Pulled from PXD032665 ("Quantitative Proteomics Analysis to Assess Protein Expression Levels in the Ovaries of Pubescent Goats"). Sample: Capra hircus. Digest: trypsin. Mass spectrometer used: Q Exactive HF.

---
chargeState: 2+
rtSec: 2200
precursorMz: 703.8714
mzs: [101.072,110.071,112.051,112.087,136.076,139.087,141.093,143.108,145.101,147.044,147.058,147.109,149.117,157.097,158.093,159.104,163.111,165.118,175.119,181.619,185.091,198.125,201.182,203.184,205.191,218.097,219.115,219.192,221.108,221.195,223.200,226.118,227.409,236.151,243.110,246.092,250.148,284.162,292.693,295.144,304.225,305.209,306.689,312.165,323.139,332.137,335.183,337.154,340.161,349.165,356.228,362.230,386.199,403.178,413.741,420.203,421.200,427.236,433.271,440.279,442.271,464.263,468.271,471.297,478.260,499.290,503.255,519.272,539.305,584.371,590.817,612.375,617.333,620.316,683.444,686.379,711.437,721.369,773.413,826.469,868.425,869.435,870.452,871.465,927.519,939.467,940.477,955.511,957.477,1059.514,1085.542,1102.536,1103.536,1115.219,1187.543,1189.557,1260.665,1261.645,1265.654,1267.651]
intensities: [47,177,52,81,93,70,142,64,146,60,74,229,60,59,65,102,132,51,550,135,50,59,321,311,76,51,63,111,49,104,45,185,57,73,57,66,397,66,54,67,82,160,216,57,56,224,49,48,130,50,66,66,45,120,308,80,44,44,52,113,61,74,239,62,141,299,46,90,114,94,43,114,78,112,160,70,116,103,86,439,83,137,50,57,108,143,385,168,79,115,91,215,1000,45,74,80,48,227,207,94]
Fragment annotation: y1 = 175.119, y2 = 349.165, y3 = 420.203, y4 = 519.272, y5 = 620.316, y6 = 721.369, y7 = 868.425, y8 = 939.467, b1 = 468.271, b2 = 539.305, b3 = 686.379, y1-NH3 = 158.093, y2-NH3 = 332.137, y3-NH3 = 403.178, b5-H2O = 870.452, a1 = 440.279, imm. R-NH3 = 112.087, imm. Y = 136.076, cleaved tag = 305.209
Best match: [+304.2054]-YAFTTVAC[+71.0371]R (good)
PTMs: an iTRAQ 8-plex tag on the N-terminus and propionamide on C8
Molecular formula: C56[13C]7H99N16[15N]O17S
Monoisotopic mass: 1405.7331 Da
Error: -3.4 ppm